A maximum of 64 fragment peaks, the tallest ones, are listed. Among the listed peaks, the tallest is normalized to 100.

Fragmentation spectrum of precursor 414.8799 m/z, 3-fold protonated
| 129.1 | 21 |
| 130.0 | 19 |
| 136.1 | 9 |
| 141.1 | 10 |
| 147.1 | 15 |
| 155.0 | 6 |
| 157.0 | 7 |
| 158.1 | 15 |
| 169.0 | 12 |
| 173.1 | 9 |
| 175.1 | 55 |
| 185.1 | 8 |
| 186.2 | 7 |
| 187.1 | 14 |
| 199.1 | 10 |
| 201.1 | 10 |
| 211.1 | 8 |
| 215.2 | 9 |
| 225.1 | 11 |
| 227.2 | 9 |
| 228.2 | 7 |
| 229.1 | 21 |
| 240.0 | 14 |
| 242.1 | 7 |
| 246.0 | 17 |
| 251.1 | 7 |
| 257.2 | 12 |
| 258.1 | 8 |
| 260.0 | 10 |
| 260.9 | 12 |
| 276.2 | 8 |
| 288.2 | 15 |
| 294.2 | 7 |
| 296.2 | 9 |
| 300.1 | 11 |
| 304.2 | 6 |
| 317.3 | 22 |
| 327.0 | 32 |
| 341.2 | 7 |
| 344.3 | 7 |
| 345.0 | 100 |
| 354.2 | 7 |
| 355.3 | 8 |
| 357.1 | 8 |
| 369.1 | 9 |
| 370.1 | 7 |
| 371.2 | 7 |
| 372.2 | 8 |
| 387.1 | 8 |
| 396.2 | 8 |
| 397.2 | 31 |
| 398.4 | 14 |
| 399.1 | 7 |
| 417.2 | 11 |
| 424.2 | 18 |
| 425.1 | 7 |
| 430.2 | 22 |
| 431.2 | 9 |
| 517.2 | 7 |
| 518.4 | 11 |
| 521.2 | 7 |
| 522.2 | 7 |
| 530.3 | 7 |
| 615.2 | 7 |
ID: KFS(ph)GDVVLAAR
P(correct): 99%
Molecular formula: C52H88N15O18P
Error: +0.7 ppm
Bond coverage: 7 of 10
Protein: Carbonyl reductase [NADPH] 1 (Cbr1, P48758)
Position in protein: 28-38
Organism: Mus musculus
Observed mass: 1241.618 Da
Residues whose order the peaks leave open: K1-F2, S3-G4
Annotation: y1-NH3 158.1; b3-H3PO4^2 173.1; y1 175.1; y2-NH3 229.1; y2 246.0; b2 276.2; y3 317.3; y7^2 372.2; y4 430.2; y4 13C 431.2; b5-H3PO4 517.2; b5 615.2

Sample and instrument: Organism: Mus musculus. Which instrument? Orbitrap Fusion Lumos. Fragment m/z values are accurate only to about 0.5.